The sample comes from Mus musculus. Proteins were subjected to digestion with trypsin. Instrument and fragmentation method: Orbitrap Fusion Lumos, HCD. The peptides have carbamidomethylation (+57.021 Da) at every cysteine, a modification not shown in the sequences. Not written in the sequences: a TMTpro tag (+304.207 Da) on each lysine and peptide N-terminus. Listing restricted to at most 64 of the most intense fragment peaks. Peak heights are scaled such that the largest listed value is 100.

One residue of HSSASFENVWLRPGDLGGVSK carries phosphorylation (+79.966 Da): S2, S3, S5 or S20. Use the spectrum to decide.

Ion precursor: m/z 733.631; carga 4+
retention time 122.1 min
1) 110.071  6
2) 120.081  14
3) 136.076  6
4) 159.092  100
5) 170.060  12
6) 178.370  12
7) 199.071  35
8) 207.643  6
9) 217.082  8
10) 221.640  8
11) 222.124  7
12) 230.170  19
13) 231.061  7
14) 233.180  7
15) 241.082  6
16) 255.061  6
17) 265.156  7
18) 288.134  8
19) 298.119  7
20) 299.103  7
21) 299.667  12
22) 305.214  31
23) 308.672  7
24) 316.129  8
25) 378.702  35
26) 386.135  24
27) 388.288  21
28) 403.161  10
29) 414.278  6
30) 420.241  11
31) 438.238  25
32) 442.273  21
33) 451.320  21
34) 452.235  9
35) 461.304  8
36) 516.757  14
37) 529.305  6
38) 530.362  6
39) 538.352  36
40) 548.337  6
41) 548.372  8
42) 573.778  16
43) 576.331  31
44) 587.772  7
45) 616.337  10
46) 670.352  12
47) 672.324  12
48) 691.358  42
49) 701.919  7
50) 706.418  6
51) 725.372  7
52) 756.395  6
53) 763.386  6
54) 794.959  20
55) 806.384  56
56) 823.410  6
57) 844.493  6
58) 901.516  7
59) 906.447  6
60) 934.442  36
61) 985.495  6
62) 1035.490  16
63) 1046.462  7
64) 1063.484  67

The ion evidence from b3 2+ at 308.672 and b3 at 616.337 matches a modified S5 and not a modification on S3. The fragment evidence, b2 2+ at 265.156, b3 2+ at 308.672 and b3 at 616.337, agrees with S5 but not with S2. y2 at 538.352, y12 2+ at 794.959 and y14 2+ at 901.516: consistent with S5, not with S20. It is on S5, making the peptide HSSAS(+79.97)FENVWLRPGDLGGVSK.

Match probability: 0.90
Other contenders: HSS(+79.97)ASFENVWLRPGDLGGVSK (confidence 0.05)
Ion assignments (top candidate): 110.07 = immonium H; 120.08 = immonium F; 159.09 = immonium W; 221.64 = b1 2+; 265.16 = b2 2+; 299.67 = b3-H2O 2+; 305.21 = intact tag; 308.67 = b3 2+; 378.70 = b5-H3PO4 2+; 414.28 = a1; 442.27 = b1; 451.32 = y1; 452.24 = b6-H3PO4 2+; 516.76 = b7-H3PO4 2+; 529.31 = b2; 538.35 = y2; 573.78 = b8-H3PO4 2+; 616.34 = b3; 701.92 = y11 2+; 756.40 = b5-H3PO4; 794.96 = y12 2+; 844.49 = y13 2+; 901.52 = y14 2+; 985.50 = b15-H3PO4 2+